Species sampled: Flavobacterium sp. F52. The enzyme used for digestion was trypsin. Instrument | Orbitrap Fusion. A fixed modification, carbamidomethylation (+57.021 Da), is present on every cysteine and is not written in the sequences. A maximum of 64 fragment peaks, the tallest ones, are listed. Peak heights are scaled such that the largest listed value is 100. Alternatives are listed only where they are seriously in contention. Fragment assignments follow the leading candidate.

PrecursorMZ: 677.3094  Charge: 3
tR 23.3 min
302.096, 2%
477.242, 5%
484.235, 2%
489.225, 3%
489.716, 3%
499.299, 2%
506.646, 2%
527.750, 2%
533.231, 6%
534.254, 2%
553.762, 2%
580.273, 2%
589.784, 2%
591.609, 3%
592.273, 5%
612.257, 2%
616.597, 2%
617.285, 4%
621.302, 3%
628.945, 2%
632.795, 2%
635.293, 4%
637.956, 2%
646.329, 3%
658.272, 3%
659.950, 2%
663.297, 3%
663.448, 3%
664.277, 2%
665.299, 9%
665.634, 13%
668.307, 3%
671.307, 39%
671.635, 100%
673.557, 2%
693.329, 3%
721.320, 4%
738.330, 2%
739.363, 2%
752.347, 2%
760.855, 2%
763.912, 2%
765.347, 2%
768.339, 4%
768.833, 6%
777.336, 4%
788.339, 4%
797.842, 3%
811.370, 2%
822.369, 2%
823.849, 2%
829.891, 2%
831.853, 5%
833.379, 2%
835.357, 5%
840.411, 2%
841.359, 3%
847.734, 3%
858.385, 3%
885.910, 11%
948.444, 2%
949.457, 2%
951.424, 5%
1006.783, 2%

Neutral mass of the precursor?
Result 2028.906 Da; calc: (m/z − 1.00728) × 3.

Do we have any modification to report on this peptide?
No, none to report.

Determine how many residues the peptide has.
Peptide length = 18 residues.

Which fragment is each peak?
- int. EDG, 302.096
- y4, 477.242
- b9-H2O 2+, 489.225
- b9-NH3 2+, 489.716
- b10-NH3 2+, 533.231
- b11-NH3 2+, 589.784
- y5, 592.273
- b6, 658.272
- prec-H2O 3+, 671.307
- prec-NH3 3+, 671.635
- y6, 721.320
- b14-H2O 2+, 768.339
- b14-NH3 2+, 768.833
- b14 2+, 777.336
- y7, 835.357
- b8-NH3, 841.359
- b8, 858.385
- y16 2+, 885.910
- y8, 948.444
- y17 2+, 951.424

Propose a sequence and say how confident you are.
QMGGHFVTHSLNEDGSWK 0.99

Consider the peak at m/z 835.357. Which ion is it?
The peak at m/z 835.357 is the ion y7, which here means the last 7 residues (NEDGSWK), charge 1+.